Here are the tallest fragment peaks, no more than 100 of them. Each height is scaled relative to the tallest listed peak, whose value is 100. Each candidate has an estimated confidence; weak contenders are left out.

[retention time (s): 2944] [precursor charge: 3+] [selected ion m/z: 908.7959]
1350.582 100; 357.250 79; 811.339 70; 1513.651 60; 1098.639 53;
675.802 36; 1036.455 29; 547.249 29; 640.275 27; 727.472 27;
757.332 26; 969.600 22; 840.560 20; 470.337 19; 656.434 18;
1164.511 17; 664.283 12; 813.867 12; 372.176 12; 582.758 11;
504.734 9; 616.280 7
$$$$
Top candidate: FPGGGTM(ox)FPQGADAYIEELASVIPIK (0.85); or PFGGGTM(ox)FPQGADAYIEELASVIPIK (0.15)
Modified residues: oxidation on M7
Molecular formula: C125H190N28O38S
Monoisotopic mass: 2723.3517 Da
Precursor mass error: +5.2 ppm
Intensity explained: 77%
Cleavages seen: 13 of 25
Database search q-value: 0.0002
Protein match: Probable methyltransferase PMT14 (At4g18030, Q94EJ6)
Protein positions: 178-203
Neutral mass: 2723.366 Da
Order not fixed by the main ion series: F1-M7, P9-Q10, G11-A12, D13-A14, S21-V22, P24-K26
Assigned peaks for the first candidate:
- y3, 357.250
- y4, 470.337
- y6, 656.434
- y7, 727.472
- y8, 840.560
- y9, 969.600
- y10, 1098.639
- b7, 664.283
- b8, 811.339
- b10, 1036.455
- b12, 1164.511
- b14, 1350.582
- b15, 1513.651
- int. IEE, 372.176

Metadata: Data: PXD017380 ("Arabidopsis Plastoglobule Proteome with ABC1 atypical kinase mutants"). Species of origin: Arabidopsis thaliana. Sample details: strain: Col-0; time: 2.5 weeks growth; medium: soil, 16 hour photoperiod. The protease here was trypsin. Acquired on Q Exactive.